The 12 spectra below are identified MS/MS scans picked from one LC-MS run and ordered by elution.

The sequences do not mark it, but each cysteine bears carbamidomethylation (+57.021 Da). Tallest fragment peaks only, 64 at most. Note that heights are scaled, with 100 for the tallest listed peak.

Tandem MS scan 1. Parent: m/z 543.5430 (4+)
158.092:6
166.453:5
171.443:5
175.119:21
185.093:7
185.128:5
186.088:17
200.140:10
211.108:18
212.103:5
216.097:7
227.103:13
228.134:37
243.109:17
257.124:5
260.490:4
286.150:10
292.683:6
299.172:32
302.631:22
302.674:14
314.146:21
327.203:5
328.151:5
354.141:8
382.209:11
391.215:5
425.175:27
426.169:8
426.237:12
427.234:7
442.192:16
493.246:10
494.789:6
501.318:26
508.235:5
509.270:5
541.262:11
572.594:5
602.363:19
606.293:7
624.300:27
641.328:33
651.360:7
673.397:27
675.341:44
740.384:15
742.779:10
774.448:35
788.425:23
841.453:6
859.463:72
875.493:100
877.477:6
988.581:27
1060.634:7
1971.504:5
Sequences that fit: {"KAPETNVEGANAITTATPTKR with an M+1 precursor": "secure, 99%"}
Fragment matches: 175.119: y1+, 501.318: y4+, 602.363: y5+, 673.397: y6+, 774.448: y7+, 875.493: y8+, 988.581: y9+, 494.789: y9++, 651.360: y13++, 200.140: b2+, 426.237: b4+, 641.328: b6+, 740.384: b7+, 158.092: y1-NH3+, 292.683: y5-H2O++, 509.270: b5-H2O+, 624.300: b6-NH3+, 185.128: int AI, 186.088: int AN, 216.097: int TN, 227.103: int PE, 243.109: int GAN, 257.124: int ANA, 299.172: int NAI, 314.146: int GANA, 327.203: int PTK, 328.151: int PET, 442.192: int PETN, 541.262: int PETNV

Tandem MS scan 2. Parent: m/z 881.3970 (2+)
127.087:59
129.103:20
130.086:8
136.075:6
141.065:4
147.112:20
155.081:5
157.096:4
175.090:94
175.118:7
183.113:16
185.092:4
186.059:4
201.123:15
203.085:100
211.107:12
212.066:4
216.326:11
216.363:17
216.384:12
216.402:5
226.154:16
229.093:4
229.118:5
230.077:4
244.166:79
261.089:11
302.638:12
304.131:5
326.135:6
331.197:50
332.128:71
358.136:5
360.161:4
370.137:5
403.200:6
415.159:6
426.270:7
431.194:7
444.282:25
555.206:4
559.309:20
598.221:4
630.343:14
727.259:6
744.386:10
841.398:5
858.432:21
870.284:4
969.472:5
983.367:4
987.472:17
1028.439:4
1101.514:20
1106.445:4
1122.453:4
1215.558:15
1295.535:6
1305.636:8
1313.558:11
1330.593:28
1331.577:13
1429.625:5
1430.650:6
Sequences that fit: {"AMEVDNNENNADLSPK with an M+1 precursor": "secure, 99%"}
Fragment matches: 147.112: y1+, 244.166: y2+, 331.197: y3+, 444.282: y4+, 559.309: y5+, 630.343: y6+, 744.386: y7+, 858.432: y8+, 987.472: y9+, 1101.514: y10+, 1215.558: y11+, 1330.593: y12+, 203.085: b2+, 332.128: b3+, 431.194: b4+, 129.103: y1-H2O+, 130.086: y1-NH3+, 226.154: y2-H2O+, 426.270: y4-H2O+, 841.398: y8-NH3+, 969.472: y9-H2O+, 1313.558: y12-NH3+, 175.090: a2+, 304.131: a3+, 403.200: a4+, 157.096: int SP-CO, 183.113: int LS-H2O, 185.092: int SP, 201.123: int LS, 211.107: int EV-H2O, 229.093: int NN, 229.118: int EV, 230.077: int DN, 261.089: int ME, 358.136: int NNE, 360.161: int MEV, 415.159: int NNAD

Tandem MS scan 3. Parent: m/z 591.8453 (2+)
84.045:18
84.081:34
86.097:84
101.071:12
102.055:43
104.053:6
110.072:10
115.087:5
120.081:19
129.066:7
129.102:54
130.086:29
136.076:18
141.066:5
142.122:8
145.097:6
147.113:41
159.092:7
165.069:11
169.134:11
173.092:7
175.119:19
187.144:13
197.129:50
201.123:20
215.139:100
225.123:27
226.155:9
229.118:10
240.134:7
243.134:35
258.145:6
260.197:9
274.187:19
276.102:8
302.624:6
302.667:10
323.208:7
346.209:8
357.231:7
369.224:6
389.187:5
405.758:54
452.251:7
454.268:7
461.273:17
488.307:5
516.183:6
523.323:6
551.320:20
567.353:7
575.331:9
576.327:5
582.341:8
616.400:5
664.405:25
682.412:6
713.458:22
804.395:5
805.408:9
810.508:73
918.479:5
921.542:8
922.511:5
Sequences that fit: {"ELEPPKEVIK with an M+1 precursor": "secure, 99%"}
Fragment matches: 147.113: y1+, 260.197: y2+, 488.307: y4+, 616.400: y5+, 713.458: y6+, 357.231: y6++, 810.508: y7+, 405.758: y7++, 243.134: b2+, 129.102: y1-H2O+, 130.086: y1-NH3+, 921.542: y8-H2O+, 461.273: y8-H2O++, 225.123: b2-H2O+, 805.408: b7-H2O+, 102.055: a1+, 215.139: a2+, 582.341: parent-H2O++, 201.123: int EV-CO, 226.155: int PK, 229.118: int EV, 240.134: int KE-H2O, 258.145: int KE, 323.208: int PPK, 452.251: int EPPK, 454.268: int PKEV, 551.320: int PPKEV, 567.353: int PKEVI, 664.405: int PPKEVI, 84.045: imm(E-H2O), 84.081: imm(K-NH3), 86.097: imm(L/I)

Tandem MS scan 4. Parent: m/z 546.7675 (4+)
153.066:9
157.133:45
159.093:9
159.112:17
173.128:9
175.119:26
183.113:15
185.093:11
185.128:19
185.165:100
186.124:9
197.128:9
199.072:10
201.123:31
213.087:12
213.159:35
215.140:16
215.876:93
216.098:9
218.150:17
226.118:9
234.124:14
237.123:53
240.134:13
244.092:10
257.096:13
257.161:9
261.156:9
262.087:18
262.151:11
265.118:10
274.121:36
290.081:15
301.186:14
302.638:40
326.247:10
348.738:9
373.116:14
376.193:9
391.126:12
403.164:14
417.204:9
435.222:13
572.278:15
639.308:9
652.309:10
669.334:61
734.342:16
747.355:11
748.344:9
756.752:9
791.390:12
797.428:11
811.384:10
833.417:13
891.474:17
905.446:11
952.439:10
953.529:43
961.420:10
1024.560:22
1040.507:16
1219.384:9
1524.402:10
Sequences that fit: {"LVLCETYTYDQKPHSSNK with an M+1 precursor": "secure, 99%"}
Fragment matches: 261.156: y2+, 435.222: y4+, 572.278: y5+, 669.334: y6+, 797.428: y7+, 1040.507: y9+, 734.342: y12++, 213.159: b2+, 326.247: b3+, 417.204: y4-H2O+, 652.309: y6-NH3+, 185.165: a2+, 373.116: int CET-H2O, 391.126: int CET, 403.164: int LCE

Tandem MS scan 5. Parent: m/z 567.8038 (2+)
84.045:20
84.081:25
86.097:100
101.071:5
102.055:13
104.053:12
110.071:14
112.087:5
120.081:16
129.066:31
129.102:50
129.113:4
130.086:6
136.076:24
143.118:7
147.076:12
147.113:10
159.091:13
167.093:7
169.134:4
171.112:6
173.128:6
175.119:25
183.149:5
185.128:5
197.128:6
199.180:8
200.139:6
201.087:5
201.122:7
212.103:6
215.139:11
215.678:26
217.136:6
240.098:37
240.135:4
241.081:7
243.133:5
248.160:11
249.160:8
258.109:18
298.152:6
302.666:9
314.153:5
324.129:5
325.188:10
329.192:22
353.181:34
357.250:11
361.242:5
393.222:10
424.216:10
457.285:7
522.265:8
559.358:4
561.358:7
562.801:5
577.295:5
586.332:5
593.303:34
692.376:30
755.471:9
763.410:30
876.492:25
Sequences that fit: {"EQLAVAEFAR with an M+1 precursor": "secure, 99%"}
Fragment matches: 175.119: y1+, 393.222: y3+, 522.265: y4+, 593.303: y5+, 692.376: y6+, 763.410: y7+, 876.492: y8+, 258.109: b2+, 240.098: b2-H2O+, 241.081: b2-NH3+, 353.181: b3-H2O+, 424.216: b4-H2O+, 102.055: a1+, 143.118: int AV-CO, 171.112: int AV, 185.128: int LA, 201.087: int AE, 84.045: imm(E-H2O), 86.097: imm(L/I), 101.071: imm(Q), 112.087: imm(R-NH3), 120.081: imm(F), 129.113: imm(R)

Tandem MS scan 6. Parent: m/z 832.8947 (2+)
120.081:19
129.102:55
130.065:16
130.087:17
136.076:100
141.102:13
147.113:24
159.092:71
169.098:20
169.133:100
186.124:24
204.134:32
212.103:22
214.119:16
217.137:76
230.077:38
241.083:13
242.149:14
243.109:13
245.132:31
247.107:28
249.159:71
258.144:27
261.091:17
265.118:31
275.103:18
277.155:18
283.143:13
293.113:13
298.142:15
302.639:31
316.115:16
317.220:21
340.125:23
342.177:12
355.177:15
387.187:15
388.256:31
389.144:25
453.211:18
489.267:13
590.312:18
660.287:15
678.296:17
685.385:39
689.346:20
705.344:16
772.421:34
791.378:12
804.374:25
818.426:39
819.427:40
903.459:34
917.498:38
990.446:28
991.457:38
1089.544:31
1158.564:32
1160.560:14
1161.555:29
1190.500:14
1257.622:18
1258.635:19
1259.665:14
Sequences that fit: {"EYNPAWMSPEALQK with an M+1 precursor": "secure, 99%"}
Fragment matches: 147.113: y1+, 388.256: y3+, 685.385: y6+, 772.421: y7+, 903.459: y8+, 1089.544: y9+, 1160.560: y10+, 1257.622: y11+, 293.113: b2+, 129.102: y1-H2O+, 130.087: y1-NH3+, 258.144: y2-NH3+, 275.103: b2-H2O+, 389.144: b3-H2O+, 265.118: a2+, 283.143: int NPA, 298.142: int PEA, 355.177: int PAW, 136.076: imm(Y), 159.092: imm(W), 1161.555: y10+ M+1, 1258.635: y11+ M+1

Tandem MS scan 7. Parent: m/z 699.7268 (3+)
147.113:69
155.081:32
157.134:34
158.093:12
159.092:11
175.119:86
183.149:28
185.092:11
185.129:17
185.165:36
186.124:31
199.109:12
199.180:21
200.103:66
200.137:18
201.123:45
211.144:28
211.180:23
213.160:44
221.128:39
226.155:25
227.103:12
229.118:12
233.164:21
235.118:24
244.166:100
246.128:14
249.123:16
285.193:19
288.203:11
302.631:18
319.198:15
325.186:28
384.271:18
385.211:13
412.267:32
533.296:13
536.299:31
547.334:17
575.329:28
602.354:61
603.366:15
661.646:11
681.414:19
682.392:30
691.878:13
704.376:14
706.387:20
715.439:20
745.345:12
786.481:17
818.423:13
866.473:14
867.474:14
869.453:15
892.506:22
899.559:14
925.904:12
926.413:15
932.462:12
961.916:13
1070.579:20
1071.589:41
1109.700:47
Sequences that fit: {"GAAISTDGEGKPIIALPSVTAK with an M+1 precursor": "probable, 90%"}
Fragment matches: 147.113: y1+, 319.198: y3+, 602.354: y6+, 715.439: y7+, 786.481: y8+, 899.559: y9+, 1109.700: y11+, 892.506: y18++, 200.103: b3+, 201.123: y2-NH3+, 385.211: int PSVT

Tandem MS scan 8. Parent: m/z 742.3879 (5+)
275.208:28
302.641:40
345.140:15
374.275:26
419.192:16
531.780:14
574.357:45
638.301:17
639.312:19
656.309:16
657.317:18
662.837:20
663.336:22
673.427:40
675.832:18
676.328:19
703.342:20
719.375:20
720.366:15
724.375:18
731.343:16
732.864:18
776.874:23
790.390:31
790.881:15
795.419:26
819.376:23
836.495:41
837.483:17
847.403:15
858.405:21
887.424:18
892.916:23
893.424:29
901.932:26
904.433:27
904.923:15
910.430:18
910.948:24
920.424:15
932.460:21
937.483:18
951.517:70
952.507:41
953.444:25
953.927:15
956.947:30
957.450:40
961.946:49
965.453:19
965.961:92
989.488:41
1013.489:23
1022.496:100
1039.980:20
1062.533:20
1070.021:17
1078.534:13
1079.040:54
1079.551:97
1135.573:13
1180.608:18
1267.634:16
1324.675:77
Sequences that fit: {"LIGTASTTKHENLHQFYSQLIGSTQDYVAEVKK with an M+1 precursor": "probable, 90%"}
Fragment matches: 275.208: y2+, 374.275: y3+, 574.357: y5+, 673.427: y6+, 836.495: y7+, 951.517: y8+, 1180.608: y10+, 1267.634: y11+, 1324.675: y12+, 662.837: y12++, 719.375: y13++, 1079.040: b19++, 1135.573: b20++, 1062.533: y9-NH3+, 531.780: y9-NH3++, 1070.021: b19-H2O++, 345.140: int TQD, 663.336: y12++ M+1, 1079.551: b19++ M+1

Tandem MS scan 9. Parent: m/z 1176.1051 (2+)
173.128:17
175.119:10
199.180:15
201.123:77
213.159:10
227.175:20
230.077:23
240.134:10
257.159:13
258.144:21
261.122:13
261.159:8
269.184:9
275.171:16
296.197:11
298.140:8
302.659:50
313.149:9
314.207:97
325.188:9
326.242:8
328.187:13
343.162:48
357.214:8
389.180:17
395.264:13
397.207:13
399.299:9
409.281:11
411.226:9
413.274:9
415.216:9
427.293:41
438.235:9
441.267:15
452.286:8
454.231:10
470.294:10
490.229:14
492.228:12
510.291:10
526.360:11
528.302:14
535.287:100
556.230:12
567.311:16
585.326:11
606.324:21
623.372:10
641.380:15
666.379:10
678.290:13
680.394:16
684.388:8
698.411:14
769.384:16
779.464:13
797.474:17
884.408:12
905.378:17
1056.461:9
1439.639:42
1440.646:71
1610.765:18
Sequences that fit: {"TVIIVDVGIPSQAGDDYAPYQK with an M+2 precursor": "probable, 95%"}
Fragment matches: 275.171: y2+, 438.235: y3+, 535.287: y4+, 606.324: y5+, 769.384: y6+, 884.408: y7+, 1056.461: y9+, 1439.639: y13+, 201.123: b2+, 314.207: b3+, 427.293: b4+, 526.360: b5+, 641.380: b6+, 797.474: b8+, 257.159: y2-H2O+, 258.144: y2-NH3+, 296.197: b3-H2O+, 409.281: b4-H2O+, 623.372: b6-H2O+, 779.464: b8-H2O+, 173.128: a2+, 399.299: a4+, 199.180: int II-CO, 213.159: int VI, 227.175: int II, 261.122: int PY, 313.149: int PSQ, 326.242: int VII, 328.187: int IVD, 389.180: int PYQ, 441.267: int IIVD, 1440.646: y13+ M+1

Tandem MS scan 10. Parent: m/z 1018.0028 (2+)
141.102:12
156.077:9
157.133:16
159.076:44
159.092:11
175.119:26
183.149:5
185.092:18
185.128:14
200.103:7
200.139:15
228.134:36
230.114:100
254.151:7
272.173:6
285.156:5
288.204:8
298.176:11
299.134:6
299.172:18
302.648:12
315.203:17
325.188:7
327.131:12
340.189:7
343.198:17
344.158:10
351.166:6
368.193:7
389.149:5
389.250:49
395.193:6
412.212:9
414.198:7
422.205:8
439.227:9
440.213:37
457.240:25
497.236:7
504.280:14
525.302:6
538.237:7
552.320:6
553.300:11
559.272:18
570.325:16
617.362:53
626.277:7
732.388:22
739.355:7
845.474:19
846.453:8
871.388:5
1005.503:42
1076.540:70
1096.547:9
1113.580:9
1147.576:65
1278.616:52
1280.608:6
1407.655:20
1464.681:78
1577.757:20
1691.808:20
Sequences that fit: {"SAAINLGEMAACLDLDTLR with an M+1 precursor": "secure, 99%"}
Fragment matches: 175.119: y1+, 288.204: y2+, 389.250: y3+, 504.280: y4+, 617.362: y5+, 732.388: y6+, 845.474: y7+, 1005.503: y8+, 1076.540: y9+, 1147.576: y10+, 1278.616: y11+, 1407.655: y12+, 1464.681: y13+, 1577.757: y14+, 1691.808: y15+, 159.076: b2+, 230.114: b3+, 343.198: b4+, 457.240: b5+, 570.325: b6+, 325.188: b4-H2O+, 439.227: b5-H2O+, 440.213: b5-NH3+, 553.300: b6-NH3+, 739.355: b8-NH3+, 315.203: a4+, 157.133: int AI-CO, 185.128: int AI, 200.139: int IN-CO, 228.134: int IN, 285.156: int NLG, 299.172: int AIN, 389.149: int CLD, 414.198: int NLGE

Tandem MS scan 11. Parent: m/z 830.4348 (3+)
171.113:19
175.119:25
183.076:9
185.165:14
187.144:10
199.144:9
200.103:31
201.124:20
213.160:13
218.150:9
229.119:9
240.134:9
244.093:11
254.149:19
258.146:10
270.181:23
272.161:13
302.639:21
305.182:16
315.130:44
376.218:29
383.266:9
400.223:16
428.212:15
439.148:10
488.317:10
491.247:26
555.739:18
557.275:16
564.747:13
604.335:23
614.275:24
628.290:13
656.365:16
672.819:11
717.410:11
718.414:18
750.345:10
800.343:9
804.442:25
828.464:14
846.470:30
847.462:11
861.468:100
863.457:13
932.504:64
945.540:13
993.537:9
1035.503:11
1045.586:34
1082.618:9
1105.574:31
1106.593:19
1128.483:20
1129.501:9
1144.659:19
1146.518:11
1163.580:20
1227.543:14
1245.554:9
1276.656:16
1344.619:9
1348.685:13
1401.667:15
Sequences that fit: {"AQDIEAGDGTTSVVVLAGSLLDASAK with an M+1 precursor": "secure, 99%"}
Fragment matches: 218.150: y2+, 305.182: y3+, 376.218: y4+, 491.247: y5+, 604.335: y6+, 717.410: y7+, 804.442: y8+, 861.468: y9+, 932.504: y10+, 1045.586: y11+, 1144.659: y12+, 200.103: b2+, 315.130: b3+, 428.212: b4+, 628.290: b6+, 800.343: b8+, 1245.554: b13+, 1344.619: b14+, 201.124: y2-NH3+, 183.076: b2-NH3+, 1128.483: b12-H2O+, 1227.543: b13-H2O+, 185.165: int VL-CO, 199.144: int VV, 213.160: int VL, 229.119: int DI, 240.134: int GSL-H2O, 244.093: int QD, 258.146: int GSL, 383.266: int VVLA, 718.414: y7+ M+1

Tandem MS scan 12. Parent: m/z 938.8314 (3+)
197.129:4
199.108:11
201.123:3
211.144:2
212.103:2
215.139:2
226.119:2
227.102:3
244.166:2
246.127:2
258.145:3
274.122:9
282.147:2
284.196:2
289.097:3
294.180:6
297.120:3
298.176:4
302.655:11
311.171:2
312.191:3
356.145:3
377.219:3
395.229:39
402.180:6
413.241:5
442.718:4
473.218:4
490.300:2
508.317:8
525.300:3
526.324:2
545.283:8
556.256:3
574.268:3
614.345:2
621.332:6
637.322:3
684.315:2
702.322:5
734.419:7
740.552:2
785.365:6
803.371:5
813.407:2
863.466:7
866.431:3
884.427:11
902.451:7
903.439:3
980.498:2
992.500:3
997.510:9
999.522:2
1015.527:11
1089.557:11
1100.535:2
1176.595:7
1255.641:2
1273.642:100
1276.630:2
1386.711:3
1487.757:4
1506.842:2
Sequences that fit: {"LCQATGATVLPTLTIPSPEELGFIER with an M+1 precursor": "secure, 99%"}
Fragment matches: 621.332: y5+, 311.171: y5++, 734.419: y6+, 863.466: y7+, 992.500: y8+, 1089.557: y9+, 545.283: y9++, 1176.595: y10+, 1273.642: y11+, 637.322: y11++, 1386.711: y12+, 1487.757: y13+, 274.122: b2+, 402.180: b3+, 473.218: b4+, 574.268: b5+, 702.322: b7+, 803.371: b8+, 902.451: b9+, 1015.527: b10+, 302.655: y5-NH3++, 1255.641: y11-H2O+, 556.256: b5-H2O+, 684.315: b7-H2O+, 785.365: b8-H2O+, 884.427: b9-H2O+, 997.510: b10-H2O+, 246.127: a2+, 197.129: int TL-H2O, 199.108: int PT, 201.123: int TV, 211.144: int LP, 215.139: int TL, 227.102: int PE, 282.147: int PSP, 289.097: int CQ, 294.180: int LPT-H2O, 298.176: int IPS, 312.191: int LPT, 356.145: int PEE, 395.229: int IPSP, 413.241: int PTLT, 526.324: int PTLTI

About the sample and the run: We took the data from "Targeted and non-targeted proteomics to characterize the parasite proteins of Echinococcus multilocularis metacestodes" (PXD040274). Biological source: Echinococcus multilocularis. Experimental condition: material: metacestode vesicle tissue; method: nanoLC C18, Q Exactive, data-dependent label-free. The peptides result from digestion with trypsin. Spectra were acquired by HCD fragmentation.